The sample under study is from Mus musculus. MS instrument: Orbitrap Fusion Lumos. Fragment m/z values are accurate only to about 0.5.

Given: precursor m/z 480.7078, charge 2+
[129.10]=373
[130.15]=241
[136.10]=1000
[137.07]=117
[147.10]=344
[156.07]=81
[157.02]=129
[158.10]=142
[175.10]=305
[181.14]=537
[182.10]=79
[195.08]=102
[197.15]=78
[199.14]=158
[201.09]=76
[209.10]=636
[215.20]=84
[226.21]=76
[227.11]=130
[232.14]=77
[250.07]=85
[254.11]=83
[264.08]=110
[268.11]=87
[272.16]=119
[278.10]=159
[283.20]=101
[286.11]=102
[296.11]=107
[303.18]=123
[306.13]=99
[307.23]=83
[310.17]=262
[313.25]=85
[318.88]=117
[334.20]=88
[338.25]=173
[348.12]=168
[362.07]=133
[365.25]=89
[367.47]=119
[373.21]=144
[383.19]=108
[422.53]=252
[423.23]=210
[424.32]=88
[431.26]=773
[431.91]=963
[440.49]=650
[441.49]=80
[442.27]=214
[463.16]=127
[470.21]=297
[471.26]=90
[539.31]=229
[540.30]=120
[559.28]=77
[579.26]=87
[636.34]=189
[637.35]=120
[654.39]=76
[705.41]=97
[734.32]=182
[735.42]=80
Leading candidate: EPPPS(+79.97)PEK (85%)
Modifications: phosphorylation on S5 | Formula: C39H62N9O17P | Monoisotopic mass: 959.4001 Da | Error: +1.0 ppm | Intensity explained: 31% | Bond coverage: 3 of 7 | Measured neutral mass: 959.401 Da | Order taken from the database: E1-P2, P3-S5, P6-E7
Ion assignments:
  431.91 prec-98^2
  209.10 b(2)-18
  129.10 y(1)-18
  147.10 y(1)
  539.31 y(5)-98
  442.27 y(4)-98
  636.34 y(6)-98
  734.32 y(6)
  199.14 a(2)
  373.21 y(3)
  227.11 b(2)
  296.11 a(3)
  306.13 b(3)-18
  735.42 y(6) isotope